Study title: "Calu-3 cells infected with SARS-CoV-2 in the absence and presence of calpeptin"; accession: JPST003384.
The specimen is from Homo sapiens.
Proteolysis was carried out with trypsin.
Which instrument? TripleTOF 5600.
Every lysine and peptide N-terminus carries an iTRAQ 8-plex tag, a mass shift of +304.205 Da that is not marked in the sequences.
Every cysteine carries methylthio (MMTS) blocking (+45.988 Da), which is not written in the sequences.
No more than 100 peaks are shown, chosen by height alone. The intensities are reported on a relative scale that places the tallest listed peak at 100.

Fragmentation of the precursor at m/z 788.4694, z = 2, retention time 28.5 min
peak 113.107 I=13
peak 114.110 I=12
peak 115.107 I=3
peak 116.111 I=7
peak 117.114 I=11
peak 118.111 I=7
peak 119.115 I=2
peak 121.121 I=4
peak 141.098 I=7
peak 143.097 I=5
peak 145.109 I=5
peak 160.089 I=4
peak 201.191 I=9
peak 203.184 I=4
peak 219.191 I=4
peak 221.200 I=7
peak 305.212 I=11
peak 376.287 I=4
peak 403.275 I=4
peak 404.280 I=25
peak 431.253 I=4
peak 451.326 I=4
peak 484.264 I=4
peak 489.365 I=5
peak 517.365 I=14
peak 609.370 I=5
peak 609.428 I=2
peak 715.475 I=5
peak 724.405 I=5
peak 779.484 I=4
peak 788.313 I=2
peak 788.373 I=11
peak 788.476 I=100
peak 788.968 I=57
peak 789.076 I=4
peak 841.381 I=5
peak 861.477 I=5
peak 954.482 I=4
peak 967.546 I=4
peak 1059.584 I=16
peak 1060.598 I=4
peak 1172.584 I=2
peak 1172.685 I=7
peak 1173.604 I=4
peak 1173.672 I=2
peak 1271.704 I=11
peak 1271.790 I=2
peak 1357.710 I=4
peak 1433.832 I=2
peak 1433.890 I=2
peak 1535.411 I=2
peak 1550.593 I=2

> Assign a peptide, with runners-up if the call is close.
VLPTHDASK, probability 0.99

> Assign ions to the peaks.
788.476 = precursor^2; 404.280 = b1; 1059.584 = y7; 517.365 = b2; 113.107 = reporter; 114.110 = reporter; 117.114 = reporter; 305.212 = cleaved tag; 118.111 = reporter; 116.111 = reporter; 489.365 = a2; 715.475 = b4; 724.405 = y4; 861.477 = y5; 121.121 = reporter; 376.287 = a1; 451.326 = y1; 967.546 = b6; 115.107 = reporter; 119.115 = reporter

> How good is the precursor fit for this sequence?
The m/z should be 788.4694 in theory, so the error is +0.1 ppm.

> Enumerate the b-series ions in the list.
b1, b2, b4 and b6.